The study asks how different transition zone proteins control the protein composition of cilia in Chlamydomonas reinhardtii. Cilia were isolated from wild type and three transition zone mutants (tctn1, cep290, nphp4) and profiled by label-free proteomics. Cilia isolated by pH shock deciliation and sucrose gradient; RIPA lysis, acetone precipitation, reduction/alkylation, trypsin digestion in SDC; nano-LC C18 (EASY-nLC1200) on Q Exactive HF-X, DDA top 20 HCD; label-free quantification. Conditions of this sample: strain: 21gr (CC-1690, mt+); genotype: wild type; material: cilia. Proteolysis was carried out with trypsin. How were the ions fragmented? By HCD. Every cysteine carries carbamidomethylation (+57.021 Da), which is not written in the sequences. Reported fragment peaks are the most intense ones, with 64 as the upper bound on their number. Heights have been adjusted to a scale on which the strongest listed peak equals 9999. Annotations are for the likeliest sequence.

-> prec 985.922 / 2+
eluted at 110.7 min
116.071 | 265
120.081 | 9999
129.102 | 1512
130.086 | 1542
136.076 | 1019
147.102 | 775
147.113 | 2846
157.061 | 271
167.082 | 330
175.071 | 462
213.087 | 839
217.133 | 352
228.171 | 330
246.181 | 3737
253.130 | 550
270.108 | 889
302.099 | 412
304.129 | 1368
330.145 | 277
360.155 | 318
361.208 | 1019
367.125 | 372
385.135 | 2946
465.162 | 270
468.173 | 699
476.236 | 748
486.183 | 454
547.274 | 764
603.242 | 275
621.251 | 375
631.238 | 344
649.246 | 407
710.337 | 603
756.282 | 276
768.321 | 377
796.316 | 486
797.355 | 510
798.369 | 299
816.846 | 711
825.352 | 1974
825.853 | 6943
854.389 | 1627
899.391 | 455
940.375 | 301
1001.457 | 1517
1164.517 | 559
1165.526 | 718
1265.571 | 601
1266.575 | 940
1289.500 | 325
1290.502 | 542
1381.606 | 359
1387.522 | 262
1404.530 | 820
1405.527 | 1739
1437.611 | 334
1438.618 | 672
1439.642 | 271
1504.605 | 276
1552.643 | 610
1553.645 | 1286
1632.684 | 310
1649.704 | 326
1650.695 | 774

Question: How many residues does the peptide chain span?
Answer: 18 residues.

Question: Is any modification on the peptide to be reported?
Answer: Yes. Modification entry: deamidation on N5.

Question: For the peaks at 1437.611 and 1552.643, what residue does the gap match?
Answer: Taking the difference yields 115.032, in agreement with asparagine (N) with deamidation, residue mass 115.027.

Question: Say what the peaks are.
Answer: 120.08 [imm F] | 129.10 [y1-H2O] | 130.09 [y1-NH3] | 136.08 [imm Y] | 147.11 [y1] | 157.06 [b2-H2O] | 175.07 [b2] | 213.09 [PN[Deamidated] internal] | 228.17 [y2-H2O] | 246.18 [y2] | 270.11 [PN[Deamidated]G internal] | 302.10 [ADD internal] | 304.13 [b3-H2O] | 360.16 [FPN[Deamidated] internal] | 361.21 [y3] | 385.14 [PN[Deamidated]GD internal] | 465.16 [YADD internal] | 476.24 [y4] | 486.18 [PN[Deamidated]GDT internal] | 547.27 [y5] | 649.25 [PN[Deamidated]GDTY internal] | 710.34 [y6] | 816.85 [y15-NH3 2+] | 825.35 [y15 2+] | 854.39 [y8] | 1001.46 [y9] | 1164.52 [y10] | 1165.53 [y10 isotope] | 1265.57 [y11] | 1437.61 [y13] | 1552.64 [y14] | 1632.68 [y15-NH3] | 1649.70 [y15]

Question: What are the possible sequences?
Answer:
1. SSFPN[Deamidated]GDTYFGSYADDVK, 90%

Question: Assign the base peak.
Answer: m/z 120.081 is identified as imm F, representing the immonium ion of phenylalanine.

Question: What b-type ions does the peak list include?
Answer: b2.

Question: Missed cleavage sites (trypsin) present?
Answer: None.

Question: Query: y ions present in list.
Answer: y1, y2, y3, y4, y5, y6, y8, y9, y10, y11, y13, y14 and y15.